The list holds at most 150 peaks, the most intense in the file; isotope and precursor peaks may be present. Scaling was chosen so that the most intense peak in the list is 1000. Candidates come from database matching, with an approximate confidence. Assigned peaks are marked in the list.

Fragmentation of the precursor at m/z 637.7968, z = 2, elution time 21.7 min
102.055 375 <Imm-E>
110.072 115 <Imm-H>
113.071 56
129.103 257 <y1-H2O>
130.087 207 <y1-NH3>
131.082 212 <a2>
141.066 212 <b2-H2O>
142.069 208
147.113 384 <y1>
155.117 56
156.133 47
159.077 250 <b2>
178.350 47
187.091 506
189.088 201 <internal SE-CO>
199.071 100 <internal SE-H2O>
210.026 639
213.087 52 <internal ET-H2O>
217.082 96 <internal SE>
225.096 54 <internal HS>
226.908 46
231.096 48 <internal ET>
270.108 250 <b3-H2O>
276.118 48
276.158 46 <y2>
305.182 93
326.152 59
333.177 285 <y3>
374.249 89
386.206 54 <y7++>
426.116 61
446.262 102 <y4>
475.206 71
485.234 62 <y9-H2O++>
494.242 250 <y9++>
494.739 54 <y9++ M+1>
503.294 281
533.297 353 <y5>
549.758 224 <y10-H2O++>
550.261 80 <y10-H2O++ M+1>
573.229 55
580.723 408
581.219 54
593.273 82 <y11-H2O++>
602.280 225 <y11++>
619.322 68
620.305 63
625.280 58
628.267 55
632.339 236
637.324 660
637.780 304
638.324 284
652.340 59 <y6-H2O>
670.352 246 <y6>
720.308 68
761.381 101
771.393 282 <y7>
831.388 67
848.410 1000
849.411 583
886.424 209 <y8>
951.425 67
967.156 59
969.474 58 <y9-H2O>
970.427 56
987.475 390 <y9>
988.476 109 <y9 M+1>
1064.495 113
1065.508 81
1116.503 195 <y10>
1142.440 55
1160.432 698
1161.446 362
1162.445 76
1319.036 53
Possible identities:
#1 ASETDTHSIGEK (near certain)
Modifications: none
Share of listed intensity explained: 44%
Bonds covered: 11 of 11
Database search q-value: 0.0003
From protein: BCL2/adenovirus E1B 19 kDa protein-interacting protein 3 (BNIP3, Q12983)
Residues: 79-90
Observed mass: 1273.579 Da

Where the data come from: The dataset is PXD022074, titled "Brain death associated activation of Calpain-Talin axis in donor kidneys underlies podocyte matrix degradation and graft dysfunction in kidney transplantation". This one is from Homo sapiens. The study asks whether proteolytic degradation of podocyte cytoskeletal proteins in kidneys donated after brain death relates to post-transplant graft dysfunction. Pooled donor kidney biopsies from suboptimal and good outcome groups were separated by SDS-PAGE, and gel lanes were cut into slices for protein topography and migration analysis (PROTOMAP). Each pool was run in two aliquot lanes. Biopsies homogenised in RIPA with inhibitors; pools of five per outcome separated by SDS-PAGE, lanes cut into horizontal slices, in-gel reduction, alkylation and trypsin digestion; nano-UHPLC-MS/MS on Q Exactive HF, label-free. Sample conditions: run type: fraction series; material: kidney cortex biopsy, pooled; fraction: gel slice 19. Protein digestion was performed with trypsin. Data were collected on Q Exactive HF.